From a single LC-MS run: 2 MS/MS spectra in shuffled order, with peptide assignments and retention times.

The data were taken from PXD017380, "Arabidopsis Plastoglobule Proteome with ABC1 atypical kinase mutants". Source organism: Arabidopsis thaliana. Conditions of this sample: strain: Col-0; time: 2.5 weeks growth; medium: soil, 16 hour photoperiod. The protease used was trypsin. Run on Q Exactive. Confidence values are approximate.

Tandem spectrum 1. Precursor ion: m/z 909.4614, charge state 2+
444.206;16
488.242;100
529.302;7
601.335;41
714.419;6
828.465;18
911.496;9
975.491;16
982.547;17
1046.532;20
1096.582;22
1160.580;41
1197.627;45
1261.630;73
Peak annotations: 488.242 y4; 601.335 y5 +L; 714.419 y6 +I; 828.465 y7 +N; 975.491 y8 +M[Oxidation]; 1046.532 y9 +A; 1160.580 y10 +N; 1261.630 y11 +T; 444.206 b4; 911.496 y8-CH4SO; 1096.582 y10-CH4SO; 1197.627 y11-CH4SO
Best hit: LSQDLTNAM[Oxidation]NILPESR
ID confidence: 99%
Eluted at 35.7 min

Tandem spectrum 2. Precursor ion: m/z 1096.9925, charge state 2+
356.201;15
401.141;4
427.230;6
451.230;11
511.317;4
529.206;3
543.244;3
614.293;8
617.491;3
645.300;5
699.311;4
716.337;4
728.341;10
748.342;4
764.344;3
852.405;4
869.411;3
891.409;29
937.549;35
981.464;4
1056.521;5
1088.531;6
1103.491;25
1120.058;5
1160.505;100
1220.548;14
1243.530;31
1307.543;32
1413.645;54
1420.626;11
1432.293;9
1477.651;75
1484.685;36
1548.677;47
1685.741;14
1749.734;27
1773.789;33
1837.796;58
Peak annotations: 451.230 y3 +FER; 614.293 y4 +Y; 728.341 y5 +N; 891.409 y6 +Y; 1103.491 y8 +PD; 1160.505 y9 +G; 1307.543 y10 +M[Oxidation]; 1420.626 y11 +L; 1477.651 y12 +G; 1548.677 y13 +A; 1837.796 y15 +AW[Dioxidation]; 427.230 b4; 645.300 b5 +W[Dioxidation]; 716.337 b6 +A; 1413.645 y12-CH4SO; 1484.685 y13-CH4SO; 1749.734 y14-NH3; 1773.789 y15-CH4SO; 699.311 b6-NH3; 869.411 b8-NH3
Best hit: NLQAW[Dioxidation]AGLM[Oxidation]GPDYNYFER
ID confidence: 90%
Eluted at 41.8 min